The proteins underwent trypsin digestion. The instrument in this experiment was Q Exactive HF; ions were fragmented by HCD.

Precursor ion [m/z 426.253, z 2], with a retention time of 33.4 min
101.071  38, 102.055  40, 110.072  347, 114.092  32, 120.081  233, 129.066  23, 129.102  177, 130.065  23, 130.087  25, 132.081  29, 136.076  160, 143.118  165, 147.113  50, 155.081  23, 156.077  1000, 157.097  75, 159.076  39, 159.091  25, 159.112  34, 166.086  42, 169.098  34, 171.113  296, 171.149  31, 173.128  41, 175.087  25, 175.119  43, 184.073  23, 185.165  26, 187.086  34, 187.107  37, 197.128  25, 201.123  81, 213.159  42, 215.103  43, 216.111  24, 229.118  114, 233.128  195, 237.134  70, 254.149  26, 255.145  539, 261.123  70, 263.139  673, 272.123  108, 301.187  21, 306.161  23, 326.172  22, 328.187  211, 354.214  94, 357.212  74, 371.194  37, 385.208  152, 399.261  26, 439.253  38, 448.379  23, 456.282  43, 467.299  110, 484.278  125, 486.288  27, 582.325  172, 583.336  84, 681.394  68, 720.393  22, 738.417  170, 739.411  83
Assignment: LGVDIVVH - 99%
Mods: none
Share of listed intensity explained: 61%
Termini: one end was not made by the enzyme
Order taken from the database: none
Fragment ions: imm H = 110.072 | internal-GV-CO = 129.102 | a2 = 143.118 | y1 = 156.077 | internal-GV = 157.097 | b2 = 171.113 | internal-IV-CO = 185.165 | internal-VD-CO = 187.107 | internal-DI-CO = 201.123 | internal-IV = 213.159 | internal-VD = 215.103 | internal-DI = 229.118 | y2-H2O = 237.134 | y2 = 255.145 | internal-GVD = 272.123 | internal-VDI = 328.187 | y3 = 354.214 | a4 = 357.212 | b4 = 385.208 | y4 = 467.299 | y5 = 582.325 | y6 = 681.394 | y7 = 738.417